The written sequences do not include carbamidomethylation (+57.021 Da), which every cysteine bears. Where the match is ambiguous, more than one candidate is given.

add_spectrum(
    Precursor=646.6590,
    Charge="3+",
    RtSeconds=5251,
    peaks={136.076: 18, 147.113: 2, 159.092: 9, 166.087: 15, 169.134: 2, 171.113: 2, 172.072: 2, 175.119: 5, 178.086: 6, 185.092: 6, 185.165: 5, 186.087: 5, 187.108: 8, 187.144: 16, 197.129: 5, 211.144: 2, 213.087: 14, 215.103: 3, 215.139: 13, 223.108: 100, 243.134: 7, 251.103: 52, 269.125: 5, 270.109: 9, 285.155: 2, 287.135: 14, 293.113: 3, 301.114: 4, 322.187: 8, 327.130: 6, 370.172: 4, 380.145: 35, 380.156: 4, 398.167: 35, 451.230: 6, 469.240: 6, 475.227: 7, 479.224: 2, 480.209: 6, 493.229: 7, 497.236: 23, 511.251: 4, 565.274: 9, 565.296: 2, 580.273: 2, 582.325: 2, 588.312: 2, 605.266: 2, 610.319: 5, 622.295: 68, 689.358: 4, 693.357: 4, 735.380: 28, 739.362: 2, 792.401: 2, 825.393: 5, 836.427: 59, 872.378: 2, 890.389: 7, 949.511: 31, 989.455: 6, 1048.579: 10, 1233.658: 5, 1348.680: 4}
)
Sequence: SYELPDGQVITIGNERF
Chance of being right: 99%
Other possibilities: none
Modifications: none
Error: +1.1 ppm
Explained intensity: 84%
Backbone bonds with an ion: 14 of 16
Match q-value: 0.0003
Termini: one end was not made by the enzyme
Residues the ladder does not order: S1-Y2, G7-Q8
Labelled peaks: {"y1": 166.087, "y2": 322.187, "y3": 451.230, "y4": 565.274, "y5": 622.295, "y6": 735.380, "y7": 836.427, "y8": 949.511, "y9": 1048.579, "y11": 1233.658, "y12": 1348.680, "b2": 251.103, "b3": 380.145, "b4": 493.229, "b8": 890.389, "b9": 989.455, "y5-NH3": 605.266, "b8-H2O": 872.378, "a2": 223.108, "int(IG)": 171.113, "int(GN)": 172.072, "int(PD-CO)": 185.092, "int(GQ)": 186.087, "int(IT-CO)": 187.144, "int(IT-H2O)": 197.129, "int(LP)": 211.144, "int(PD)": 213.087, "int(IT)": 215.139, "int(EL)": 243.134, "int(PDG)": 270.109, "int(GQV)": 285.155, "int(YE)": 293.113, "int(DGQ)": 301.114, "int(PDGQ)": 398.167, "int(PDGQV)": 497.236, "int(PDGQVI)": 610.319, "imm. Y": 136.076}

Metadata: The protein sample was treated with trypsin for digestion. Instrument = Q Exactive.